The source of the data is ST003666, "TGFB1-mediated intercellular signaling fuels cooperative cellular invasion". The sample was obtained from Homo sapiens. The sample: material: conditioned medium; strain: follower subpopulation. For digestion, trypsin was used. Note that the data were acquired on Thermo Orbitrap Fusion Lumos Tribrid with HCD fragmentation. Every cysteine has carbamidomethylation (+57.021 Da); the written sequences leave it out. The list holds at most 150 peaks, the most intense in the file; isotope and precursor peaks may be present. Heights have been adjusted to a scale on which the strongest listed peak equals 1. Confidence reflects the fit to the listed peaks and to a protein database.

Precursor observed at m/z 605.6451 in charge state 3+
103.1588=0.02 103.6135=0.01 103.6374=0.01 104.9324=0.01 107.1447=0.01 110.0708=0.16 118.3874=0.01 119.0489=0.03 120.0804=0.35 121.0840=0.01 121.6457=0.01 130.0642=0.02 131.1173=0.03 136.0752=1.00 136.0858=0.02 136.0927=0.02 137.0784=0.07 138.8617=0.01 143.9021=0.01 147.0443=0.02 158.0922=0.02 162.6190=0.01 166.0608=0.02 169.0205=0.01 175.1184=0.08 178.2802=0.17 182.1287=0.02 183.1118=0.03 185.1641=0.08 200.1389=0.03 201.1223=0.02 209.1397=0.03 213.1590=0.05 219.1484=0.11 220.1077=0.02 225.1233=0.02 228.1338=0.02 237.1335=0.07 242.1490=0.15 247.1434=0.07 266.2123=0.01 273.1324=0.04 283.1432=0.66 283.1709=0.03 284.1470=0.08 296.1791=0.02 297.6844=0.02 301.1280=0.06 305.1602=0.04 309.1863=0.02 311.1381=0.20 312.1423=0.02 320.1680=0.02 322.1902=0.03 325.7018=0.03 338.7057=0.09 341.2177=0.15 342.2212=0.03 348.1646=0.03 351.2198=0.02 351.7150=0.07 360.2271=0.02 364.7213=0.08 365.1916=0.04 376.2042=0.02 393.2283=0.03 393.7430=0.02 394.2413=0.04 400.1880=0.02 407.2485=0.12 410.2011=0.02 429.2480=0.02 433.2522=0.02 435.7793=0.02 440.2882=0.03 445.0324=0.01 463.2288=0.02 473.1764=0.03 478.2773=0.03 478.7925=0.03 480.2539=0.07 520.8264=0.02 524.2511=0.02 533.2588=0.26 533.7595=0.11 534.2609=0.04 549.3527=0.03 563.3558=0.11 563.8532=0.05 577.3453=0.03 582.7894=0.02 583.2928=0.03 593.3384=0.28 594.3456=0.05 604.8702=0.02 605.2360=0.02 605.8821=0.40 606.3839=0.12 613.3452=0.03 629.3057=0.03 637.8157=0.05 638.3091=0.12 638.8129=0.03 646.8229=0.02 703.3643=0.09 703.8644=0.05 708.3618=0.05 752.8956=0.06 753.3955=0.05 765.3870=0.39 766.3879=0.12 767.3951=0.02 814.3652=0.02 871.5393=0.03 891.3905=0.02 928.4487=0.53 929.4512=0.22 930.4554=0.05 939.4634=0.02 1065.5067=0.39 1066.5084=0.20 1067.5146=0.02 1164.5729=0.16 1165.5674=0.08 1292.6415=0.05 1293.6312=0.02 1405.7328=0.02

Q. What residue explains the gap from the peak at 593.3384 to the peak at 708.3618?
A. The observed gap, 115.0234, agrees with the residue mass of aspartate (D), 115.0269.

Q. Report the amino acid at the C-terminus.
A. R (arginine).

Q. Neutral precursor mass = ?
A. A neutral mass of 1813.913 Da follows from (m/z − 1.00728) × 3.

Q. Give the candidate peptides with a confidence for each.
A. YFVLQVHYGDISAFR (near certain, 99%)

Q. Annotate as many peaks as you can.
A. 110.0708 is H immonium | 120.0804 is F immonium | 121.0840 is F immonium M+1 | 136.0752 is Y immonium | 137.0784 is Y immonium M+1 | 158.0922 is y1-NH3 | 175.1184 is y1 | 183.1118 is IS-H2O internal | 185.1641 is VL-CO internal | 200.1389 is QV-CO internal | 201.1223 is IS internal | 209.1397 is VH-CO internal | 213.1590 is VL internal | 219.1484 is FV-CO internal | 228.1338 is QV internal | 237.1335 is VH internal | 242.1490 is LQ internal | 247.1434 is FV internal | 273.1324 is HY-CO internal | 283.1432 is a2 | 284.1470 is a2 M+1 | 301.1280 is HY internal | 305.1602 is y2-NH3 | 311.1381 is b2 | 312.1423 is b2 M+1 | 322.1902 is y2 | 341.2177 is VLQ internal | 342.2212 is VLQ internal M+1 | 360.2271 is FVL internal | 365.1916 is QVH internal | 393.2283 is y3 | 410.2011 is b3 | 440.2882 is VLQV internal | 463.2288 is y4-NH3 | 473.1764 is HYGD internal | 478.2773 is LQVH internal | 480.2539 is y4 | 524.2511 is y9-H2O 2+ | 533.2588 is y9 2+ | 533.7595 is y9 2+ M+1 | 534.2609 is y9 2+ M+2 | 582.7894 is y10 2+ | 583.2928 is y10 2+ M+1 | 593.3384 is y5 | 594.3456 is y5 M+1 | 637.8157 is y11-H2O 2+ | 638.3091 is y11-NH3 2+ | 638.8129 is y11-NH3 2+ M+1 | 646.8229 is y11 2+ | 703.3643 is y12 2+ | 703.8644 is y12 2+ M+1 | 708.3618 is y6 | 752.8956 is y13 2+ | 753.3955 is y13 2+ M+1 | 765.3870 is y7 | 766.3879 is y7 M+1 | 767.3951 is y7 M+2 | 928.4487 is y8 | 929.4512 is y8 M+1 | 930.4554 is y8 M+2 | 1065.5067 is y9 | 1066.5084 is y9 M+1 | 1067.5146 is y9 M+2 | 1164.5729 is y10 | 1165.5674 is y10 M+1 | 1292.6415 is y11 | 1405.7328 is y12

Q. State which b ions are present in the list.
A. b2 and b3.

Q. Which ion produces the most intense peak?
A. The peak at m/z 136.0752 is Y immonium: the immonium ion of tyrosine.

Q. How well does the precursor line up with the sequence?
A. m/z (calc) = 605.6457; error = -0.9 ppm.

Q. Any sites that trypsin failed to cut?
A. No site was missed.